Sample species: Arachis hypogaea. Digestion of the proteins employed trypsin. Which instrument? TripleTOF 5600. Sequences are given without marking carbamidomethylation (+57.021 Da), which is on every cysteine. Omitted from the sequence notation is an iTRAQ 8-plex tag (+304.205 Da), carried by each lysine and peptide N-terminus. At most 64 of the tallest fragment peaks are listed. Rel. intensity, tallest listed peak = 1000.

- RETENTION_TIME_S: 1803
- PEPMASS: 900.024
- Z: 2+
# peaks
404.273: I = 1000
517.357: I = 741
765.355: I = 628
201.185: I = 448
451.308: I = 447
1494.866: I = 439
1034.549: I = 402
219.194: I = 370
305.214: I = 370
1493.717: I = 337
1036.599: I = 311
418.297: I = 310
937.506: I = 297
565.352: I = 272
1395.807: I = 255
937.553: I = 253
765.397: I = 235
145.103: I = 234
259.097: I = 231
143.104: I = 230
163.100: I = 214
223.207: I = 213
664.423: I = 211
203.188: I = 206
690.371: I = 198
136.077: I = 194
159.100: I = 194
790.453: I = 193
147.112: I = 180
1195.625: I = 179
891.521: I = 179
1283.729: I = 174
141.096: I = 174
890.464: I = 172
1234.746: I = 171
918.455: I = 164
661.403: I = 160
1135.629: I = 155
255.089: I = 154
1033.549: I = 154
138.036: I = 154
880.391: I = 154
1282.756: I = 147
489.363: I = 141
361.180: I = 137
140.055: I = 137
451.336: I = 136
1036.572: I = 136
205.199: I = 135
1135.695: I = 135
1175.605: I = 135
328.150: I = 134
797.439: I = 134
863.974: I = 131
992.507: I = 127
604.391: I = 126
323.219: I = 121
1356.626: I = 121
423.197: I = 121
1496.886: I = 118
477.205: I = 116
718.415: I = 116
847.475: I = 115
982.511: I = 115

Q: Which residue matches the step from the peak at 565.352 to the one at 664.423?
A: They sit 99.071 apart, and that matches valine (V) (residue mass 99.068).

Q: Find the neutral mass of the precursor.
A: 1798.033 Da [(m/z − 1.00728) × 2].

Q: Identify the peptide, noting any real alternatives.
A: VLSGEFVVVNK (99%)

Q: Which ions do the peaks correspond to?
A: 404.27: b1 | 517.36: b2 | 451.31: y1 | 1036.60: b7 | 937.51: b6 | 565.35: y2 | 1395.81: y10 | 664.42: y3 | 790.45: b5 | 891.52: p-17^2 | 1234.75: b9 | 661.40: b4 | 1282.76: y9 | 489.36: a2 | 604.39: b3